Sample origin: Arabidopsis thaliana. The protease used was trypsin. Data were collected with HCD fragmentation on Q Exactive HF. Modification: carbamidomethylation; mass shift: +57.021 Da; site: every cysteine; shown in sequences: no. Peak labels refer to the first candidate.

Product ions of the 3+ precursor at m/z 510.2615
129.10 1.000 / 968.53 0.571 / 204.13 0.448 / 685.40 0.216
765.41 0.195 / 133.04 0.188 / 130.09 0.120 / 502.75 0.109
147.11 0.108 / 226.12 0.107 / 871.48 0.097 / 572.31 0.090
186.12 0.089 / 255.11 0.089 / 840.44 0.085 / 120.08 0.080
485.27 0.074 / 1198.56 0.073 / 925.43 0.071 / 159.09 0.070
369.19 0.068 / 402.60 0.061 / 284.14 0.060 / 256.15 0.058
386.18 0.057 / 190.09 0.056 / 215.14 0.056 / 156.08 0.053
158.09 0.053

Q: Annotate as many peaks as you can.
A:
- 129.10: y1-H2O
- 130.09: y1-NH3
- 133.04: C(cam) immonium
- 147.11: y1
- 159.09: W immonium
- 186.12: y2-H2O
- 204.13: y2
- 226.12: b2-NH3
- 256.15: internal PW-CO
- 284.14: internal PW
- 369.19: internal RPD
- 572.31: y5
- 685.40: y6
- 765.41: internal PWLRPD
- 871.48: y7
- 968.53: y8

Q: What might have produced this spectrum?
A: KNGTCPWLRPDGK
Confidence: 99%

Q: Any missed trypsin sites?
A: 1 missed: after K1.

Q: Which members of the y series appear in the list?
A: y1, y2, y5, y6, y7 and y8.

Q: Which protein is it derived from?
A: S-adenosylmethionine synthase 4 (METK4, Q9LUT2), residues 157 to 169.

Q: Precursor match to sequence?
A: That is an error of +0.7 ppm, since the calculated m/z is 510.2612.